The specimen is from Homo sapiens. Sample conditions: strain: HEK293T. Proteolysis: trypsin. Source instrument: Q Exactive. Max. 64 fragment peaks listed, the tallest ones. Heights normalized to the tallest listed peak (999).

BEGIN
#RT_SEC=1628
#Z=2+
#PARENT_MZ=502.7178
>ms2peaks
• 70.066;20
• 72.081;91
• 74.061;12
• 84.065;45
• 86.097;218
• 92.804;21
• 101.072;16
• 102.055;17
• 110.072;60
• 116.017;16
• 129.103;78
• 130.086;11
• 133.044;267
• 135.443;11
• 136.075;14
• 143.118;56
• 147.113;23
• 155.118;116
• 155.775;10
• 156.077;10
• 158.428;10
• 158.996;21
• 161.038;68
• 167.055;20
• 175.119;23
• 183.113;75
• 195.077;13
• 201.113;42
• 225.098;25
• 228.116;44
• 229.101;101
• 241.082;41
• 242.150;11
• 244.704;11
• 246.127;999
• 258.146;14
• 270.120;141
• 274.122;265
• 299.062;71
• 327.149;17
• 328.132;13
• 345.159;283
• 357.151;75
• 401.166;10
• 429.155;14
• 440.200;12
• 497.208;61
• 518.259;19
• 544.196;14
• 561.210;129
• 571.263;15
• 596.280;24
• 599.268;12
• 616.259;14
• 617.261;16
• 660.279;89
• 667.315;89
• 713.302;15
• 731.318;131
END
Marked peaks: a2 at 246.13, b3 at 345.16, a1 at 133.04, b2 at 274.12, imm. L/I at 86.10, y2 at 270.12, y7 at 731.32, y5 at 561.21, imm. V at 72.08, y6 at 660.28, y7-CH4SO at 667.32, y3 at 357.15, y5-CH4SO at 497.21, imm. H at 110.07, SH internal at 225.10, y6-CH4SO at 596.28, b3-H2O at 327.15, y7-H2O at 713.30, GM(+15.99)SH internal at 429.16
Candidate sequences:
  C(+57.02)LAVGM(+15.99)SHN (99%)
Monoisotopic mass: 1003.4215 Da | Share of listed intensity explained: 72% | From protein: Peroxisome proliferator-activated receptor gamma (PPARG, P37231) | Measured neutral mass: 1003.421 Da | Residues the ladder does not order: C1-L2, G5-M6, H8-N9